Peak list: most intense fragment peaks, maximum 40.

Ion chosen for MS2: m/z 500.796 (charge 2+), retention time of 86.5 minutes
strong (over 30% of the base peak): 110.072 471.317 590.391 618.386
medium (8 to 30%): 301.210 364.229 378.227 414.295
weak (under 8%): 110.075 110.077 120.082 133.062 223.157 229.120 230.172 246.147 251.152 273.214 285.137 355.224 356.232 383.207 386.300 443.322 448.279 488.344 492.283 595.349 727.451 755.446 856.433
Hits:
1. [TMT6plex]-ALGFHLN	99%
Formula: C44[13C]4H74N11[15N]O11; Share of listed intensity explained: 94%; Backbone bonds with an ion: 6 of 6; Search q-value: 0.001; Protein: Metalloenzyme domain protein (Dhaf_0228, B8G0M7); Protein's organism: Desulfitobacterium hafniense; Specificity: one end was not made by the enzyme; Residues whose order the peaks leave open: none
Annotated peaks: 110.072 imm. H, 120.082 imm. F, 133.062 y1, 223.157 int(HL-CO), 229.120 y2-NH3, 230.172 whole tag, 246.147 y2, 251.152 int(HL), 273.214 a1, 285.137 int(FH), 301.210 b1, 378.227 b5²⁺, 383.207 y3, 386.300 a2, 414.295 b2, 443.322 a3, 471.317 b3, 492.283 parent-NH3²⁺, 590.391 a4, 618.386 b4, 727.451 a5, 755.446 b5

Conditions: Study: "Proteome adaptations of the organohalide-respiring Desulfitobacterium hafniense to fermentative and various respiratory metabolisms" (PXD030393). The sample originates from Desulfitobacterium hafniense DCB-2. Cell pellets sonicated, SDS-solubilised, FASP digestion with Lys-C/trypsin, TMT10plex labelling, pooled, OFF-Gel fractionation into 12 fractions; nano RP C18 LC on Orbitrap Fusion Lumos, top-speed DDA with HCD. Sample conditions: strain: DCB-2; material: cells; extract: OFF-Gel peptide fraction; fraction: 10. For digestion, trypsin was used. Mass spectrometer: Orbitrap Fusion Lumos. Fragmentation method: HCD.